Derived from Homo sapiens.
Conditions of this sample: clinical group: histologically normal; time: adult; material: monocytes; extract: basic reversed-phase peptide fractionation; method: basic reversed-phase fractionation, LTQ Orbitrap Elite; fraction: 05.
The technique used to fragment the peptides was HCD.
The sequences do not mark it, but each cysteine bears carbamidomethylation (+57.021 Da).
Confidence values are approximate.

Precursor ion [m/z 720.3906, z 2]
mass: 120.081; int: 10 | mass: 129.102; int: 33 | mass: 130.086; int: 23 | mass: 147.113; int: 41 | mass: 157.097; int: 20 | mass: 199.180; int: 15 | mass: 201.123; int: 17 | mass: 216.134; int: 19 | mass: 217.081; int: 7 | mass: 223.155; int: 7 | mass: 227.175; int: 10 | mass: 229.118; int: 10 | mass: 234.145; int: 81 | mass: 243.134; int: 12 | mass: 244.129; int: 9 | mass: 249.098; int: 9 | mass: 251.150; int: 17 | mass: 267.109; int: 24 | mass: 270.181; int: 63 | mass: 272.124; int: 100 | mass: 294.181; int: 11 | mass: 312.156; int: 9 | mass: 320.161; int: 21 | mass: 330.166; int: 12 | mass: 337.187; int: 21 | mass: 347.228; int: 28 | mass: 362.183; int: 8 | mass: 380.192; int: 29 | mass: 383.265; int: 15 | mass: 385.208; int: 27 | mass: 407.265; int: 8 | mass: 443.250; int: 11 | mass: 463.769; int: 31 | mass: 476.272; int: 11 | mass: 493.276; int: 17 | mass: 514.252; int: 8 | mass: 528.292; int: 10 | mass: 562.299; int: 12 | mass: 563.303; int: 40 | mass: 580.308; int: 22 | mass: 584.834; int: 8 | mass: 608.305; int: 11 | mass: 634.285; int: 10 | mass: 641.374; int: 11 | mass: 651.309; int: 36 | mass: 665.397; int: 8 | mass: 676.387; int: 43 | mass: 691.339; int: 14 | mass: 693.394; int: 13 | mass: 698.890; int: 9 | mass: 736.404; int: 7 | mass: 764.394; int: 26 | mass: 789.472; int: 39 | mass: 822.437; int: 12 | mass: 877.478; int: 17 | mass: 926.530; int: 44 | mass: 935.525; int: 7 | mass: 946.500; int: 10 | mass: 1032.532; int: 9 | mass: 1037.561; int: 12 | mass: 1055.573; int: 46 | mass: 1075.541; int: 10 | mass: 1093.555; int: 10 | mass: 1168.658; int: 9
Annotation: 147.113: y(1) +K; 234.145: y(2) +S; 347.228: y(3) +L; 476.272: y(4) +E; 563.303: y(5) +S; 676.387: y(6) +L; 789.472: y(7) +L; 926.530: y(8) +H; 463.769: y(8) 2+; 1055.573: y(9) +E; 528.292: y(9) 2+; 1168.658: y(10) +I; 584.834: y(10) 2+; 641.374: y(11) 2+ +L; 272.124: b(2) +[Carbamyl]-DL; 385.208: b(3) +I; 514.252: b(4) +E; 651.309: b(5) +H; 764.394: b(6) +L; 877.478: b(7) +L; 1093.555: b(9) +SE; 129.102: y(1)-H2O; 130.086: y(1)-NH3; 216.134: y(2)-H2O; 1037.561: y(9)-H2O; 946.500: b(8)-H2O; 1075.541: b(9)-H2O; 244.129: a(2); 736.404: a(6); 199.180: internal LI-CO; 201.123: internal LS; 217.081: internal SE; 223.155: internal HL-CO; 227.175: internal LI; 243.134: internal IE; 249.098: internal EH-H2O; 251.150: internal HL; 267.109: internal EH; 312.156: internal LSE-H2O; 330.166: internal LSE; 362.183: internal IEH-H2O; 380.192: internal IEH; 443.250: internal LLSE; 493.276: internal LIEH
Putative peptide: [Carbamyl]-DLIEHLLSELSK
Assignment confidence: 99%
PTMs: carbamylation on the N-terminus
Molecular formula: C63H106N16O22
Share of listed intensity explained: 77%
Source protein: Cullin-associated NEDD8-dissociated protein 1 (CAND1, Q86VP6)
Position in protein: 213-224
Residues whose order the peaks leave open: none